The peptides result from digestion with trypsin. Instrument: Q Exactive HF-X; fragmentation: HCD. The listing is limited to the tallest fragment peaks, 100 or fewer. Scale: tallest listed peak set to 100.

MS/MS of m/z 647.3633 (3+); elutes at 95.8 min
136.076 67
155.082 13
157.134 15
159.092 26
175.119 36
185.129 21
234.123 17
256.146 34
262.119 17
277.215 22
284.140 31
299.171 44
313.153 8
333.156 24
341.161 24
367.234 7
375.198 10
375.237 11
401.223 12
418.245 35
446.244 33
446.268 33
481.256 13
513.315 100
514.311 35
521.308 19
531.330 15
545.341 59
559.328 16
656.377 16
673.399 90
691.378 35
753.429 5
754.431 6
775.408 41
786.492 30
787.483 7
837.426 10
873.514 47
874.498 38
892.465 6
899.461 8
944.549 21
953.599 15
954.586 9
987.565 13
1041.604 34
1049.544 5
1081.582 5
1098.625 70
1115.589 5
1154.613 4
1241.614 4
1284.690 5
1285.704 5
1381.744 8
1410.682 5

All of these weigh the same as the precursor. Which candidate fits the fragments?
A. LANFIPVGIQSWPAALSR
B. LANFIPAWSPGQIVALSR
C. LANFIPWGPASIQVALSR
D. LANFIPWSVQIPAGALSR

Chosen: C (LANFIPWGPASIQVALSR). Ion types: b and y; matched: 11 for A, 14 for B, 21 for C and 12 for D.

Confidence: high
Peaks accounted for: internal GP = 155.08, a2 = 157.13, immonium W = 159.09, y1 = 175.12, b2 = 185.13, internal NF-CO = 234.12, internal PW-CO = 256.15, internal NF = 262.12, internal PW = 284.14, b3 = 299.17, internal GPAS = 313.15, internal ANF = 333.16, internal PWG = 341.16, y3 = 375.24, a4 = 418.25, b4 = 446.24, y4 = 446.27, y10++ = 521.31, a5 = 531.33, y5 = 545.34, b5 = 559.33, b6 = 656.38, y6 = 673.40, y13++ = 691.38, y7 = 786.49, y8 = 873.51, b8 = 899.46, y9 = 944.55, y10 = 1041.60, b10-H2O = 1049.54, y11-NH3 = 1081.58, y11 = 1098.63, b11 = 1154.61, y12 = 1284.69, y12 isotope = 1285.70, y13 = 1381.74